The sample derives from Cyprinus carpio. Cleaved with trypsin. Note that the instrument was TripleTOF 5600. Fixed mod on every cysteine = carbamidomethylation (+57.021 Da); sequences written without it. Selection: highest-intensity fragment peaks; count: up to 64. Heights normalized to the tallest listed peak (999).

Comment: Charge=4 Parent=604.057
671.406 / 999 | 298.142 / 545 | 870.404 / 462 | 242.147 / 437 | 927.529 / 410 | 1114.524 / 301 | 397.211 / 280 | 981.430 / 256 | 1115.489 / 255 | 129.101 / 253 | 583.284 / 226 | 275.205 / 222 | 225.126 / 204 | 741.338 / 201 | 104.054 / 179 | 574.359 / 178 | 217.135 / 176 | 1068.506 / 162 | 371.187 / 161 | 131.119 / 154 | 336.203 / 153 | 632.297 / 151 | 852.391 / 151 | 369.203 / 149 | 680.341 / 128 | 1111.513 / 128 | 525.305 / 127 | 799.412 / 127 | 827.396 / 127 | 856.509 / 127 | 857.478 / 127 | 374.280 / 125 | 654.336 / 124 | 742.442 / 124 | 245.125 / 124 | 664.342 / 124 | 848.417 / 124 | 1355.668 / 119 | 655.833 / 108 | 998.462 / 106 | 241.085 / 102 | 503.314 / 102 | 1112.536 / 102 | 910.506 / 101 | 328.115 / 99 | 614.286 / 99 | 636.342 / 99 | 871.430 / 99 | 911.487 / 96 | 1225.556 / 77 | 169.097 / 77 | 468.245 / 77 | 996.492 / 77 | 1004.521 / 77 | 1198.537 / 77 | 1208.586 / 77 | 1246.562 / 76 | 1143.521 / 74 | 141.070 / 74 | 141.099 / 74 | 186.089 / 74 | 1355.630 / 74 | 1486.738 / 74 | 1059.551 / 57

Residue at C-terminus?
Lysine [K].

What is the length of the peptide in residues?
22 residues in total.

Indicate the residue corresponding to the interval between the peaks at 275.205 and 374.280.
For a gap of 99.075, the match is valine (V), with residue mass 99.068.

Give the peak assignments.
275.205 → y2
374.280 → y3
503.314 → y4
574.359 → y5
671.406 → y6
336.203 → y6^2
742.442 → y7
927.529 → y9
242.147 → b2
371.187 → b3
741.338 → b7
996.492 → b9
1111.513 → b10
1208.586 → b11
1355.668 → b12
129.101 → y1-H2O
910.506 → y9-NH3
225.126 → b2-NH3
827.396 → b15-H2O^2
583.284 → internal PDRVD
104.054 → imm. M

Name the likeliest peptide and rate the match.
1. LQESAPDRVDPFMANAPAEVKK, probability 99%

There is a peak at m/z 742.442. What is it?
m/z 742.442, ion y7, the last 7 residues (APAEVKK), charge 1+.